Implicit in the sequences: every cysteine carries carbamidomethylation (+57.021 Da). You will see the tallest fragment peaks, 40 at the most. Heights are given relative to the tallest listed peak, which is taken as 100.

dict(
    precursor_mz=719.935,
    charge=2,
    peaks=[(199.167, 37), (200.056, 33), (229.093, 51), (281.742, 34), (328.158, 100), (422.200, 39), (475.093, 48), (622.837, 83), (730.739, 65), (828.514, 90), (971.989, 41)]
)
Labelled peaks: 328.158 b3, 828.514 y8, 229.093 b2
Putative peptide: NNVLAVPISSVVVK
Match confidence: uncertain
Precursor neutral mass: 1437.855 Da

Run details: The sample is from Flavobacterium johnsoniae. The sample: strain: CJ1827 (streptomycin-resistant derivative of ATCC 17061); material: cell lysate; medium: Casitone Yeast Extract (CYE); extract: anti-GFP co-immunoprecipitation after DSSO cross-linking. Protease for the digest: trypsin. MS/MS acquired on Q Exactive Plus. Fragment peaks have been charge-reduced to 1+ wherever their charge could be determined.